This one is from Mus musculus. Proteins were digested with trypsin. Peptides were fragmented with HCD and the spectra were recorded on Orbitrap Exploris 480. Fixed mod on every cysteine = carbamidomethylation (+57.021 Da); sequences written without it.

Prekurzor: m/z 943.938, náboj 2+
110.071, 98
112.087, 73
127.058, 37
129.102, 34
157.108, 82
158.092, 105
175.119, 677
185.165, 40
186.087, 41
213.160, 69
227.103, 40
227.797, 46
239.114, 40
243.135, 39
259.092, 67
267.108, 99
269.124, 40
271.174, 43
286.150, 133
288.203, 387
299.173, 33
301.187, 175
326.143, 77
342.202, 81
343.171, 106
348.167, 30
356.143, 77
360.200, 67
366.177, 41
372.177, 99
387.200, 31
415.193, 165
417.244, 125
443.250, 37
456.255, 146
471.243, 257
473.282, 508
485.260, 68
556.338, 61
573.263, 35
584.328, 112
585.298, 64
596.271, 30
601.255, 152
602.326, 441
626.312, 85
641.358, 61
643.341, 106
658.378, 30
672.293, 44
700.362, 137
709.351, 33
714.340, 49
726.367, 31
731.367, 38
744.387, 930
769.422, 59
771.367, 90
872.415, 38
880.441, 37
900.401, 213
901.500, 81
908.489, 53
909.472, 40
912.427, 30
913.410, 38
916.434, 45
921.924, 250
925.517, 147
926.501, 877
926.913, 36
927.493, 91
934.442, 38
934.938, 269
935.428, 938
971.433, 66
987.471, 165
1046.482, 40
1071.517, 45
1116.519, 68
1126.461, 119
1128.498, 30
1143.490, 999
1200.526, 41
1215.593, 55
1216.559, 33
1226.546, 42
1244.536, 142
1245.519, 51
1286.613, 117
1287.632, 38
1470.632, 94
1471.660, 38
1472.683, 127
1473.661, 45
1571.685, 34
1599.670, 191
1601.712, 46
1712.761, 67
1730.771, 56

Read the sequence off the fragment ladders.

Neutral precursor mass: 1885.861 Da, from m/z 943.938 at charge 2+.

The y ions, taken from the C-terminus, build up from water plus a proton (19.018):
y1 175.119: +156.101 = R
y2 288.203: +113.084 = L/I
y3 417.244: +129.041 = E
y5 643.341: +226.097 = tentatively E + P, order unknown
y6 744.387: +101.046 = T
y8 916.434: +172.047 = tentatively D + G, order unknown
y9 987.471: +71.037 = A
y10 1116.519: +129.048 = E
y11 1215.593: +99.074 = V
y12 1286.613: +71.020 = A
y? 1472.683: +186.070 = tentatively W, or A + D, or E + G, order unknown
y? 1601.712: +129.029 = E
y? 1730.771: +129.059 = E
Difference between MH+ and the last y ion: 156.10 = R

The b series is read from the N-terminus and starts from a proton (1.007):
b2 286.150: +285.143 = tentatively E + R, or V + W, order unknown
b3 415.193: +129.043 = E
b? 601.255: +186.062 = tentatively W, or A + D, or E + G, order unknown
b? 672.293: +71.038 = A
b? 771.367: +99.074 = V
b? 900.401: +129.034 = E
b? 971.433: +71.032 = A
b? 1143.490: +172.057 = tentatively D + G, order unknown
b? 1244.536: +101.046 = T
b? 1470.632: +226.096 = tentatively E + P, order unknown
b? 1599.670: +129.038 = E
b? 1712.761: +113.091 = L/I
From the final b ion to the full peptide (MH+, water subtracted): 156.10 = R

The steps fix REE<gap 186.062>AVEA<gap 172.057>T<gap 226.096>ELR, where a mass stands for residues that they leave open. L stands for leucine or isoleucine, which have the same mass.

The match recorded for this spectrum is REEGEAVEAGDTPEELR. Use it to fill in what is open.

- GE: calculated 186.064, observed 186.062
- GD: calculated 172.048, observed 172.057
- PE: calculated 226.095, observed 226.096
Calculated mass 1885.865 Da; observed 1885.861 Da.

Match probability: 99%
Peak assignments: 175.119 -> y1, 288.203 -> y2, 417.244 -> y3, 643.341 -> y5, 744.387 -> y6, 916.434 -> y8, 987.471 -> y9, 1116.519 -> y10, 1215.593 -> y11, 1286.613 -> y12, 1472.683 -> y14, 1601.712 -> y15, 1730.771 -> y16, 286.150 -> b2, 415.193 -> b3, 601.255 -> b5, 672.293 -> b6, 771.367 -> b7, 900.401 -> b8, 971.433 -> b9, 1143.490 -> b11, 1244.536 -> b12, 1470.632 -> b14, 1599.670 -> b15, 1712.761 -> b16, 157.108 -> y1-18, 158.092 -> y1-17, 271.174 -> y2-17, 626.312 -> y5-17, 269.124 -> b2-17, 1126.461 -> b11-17, 387.200 -> a3, 573.263 -> a5, 872.415 -> a8, 1571.685 -> a15, 934.938 -> precursor-18^2, 935.428 -> precursor-17^2, 227.103 -> int PE, 243.135 -> int EL, 259.092 -> int EE, 356.143 -> int PEE, 372.177 -> int EEL, 112.087 -> R-17 immonium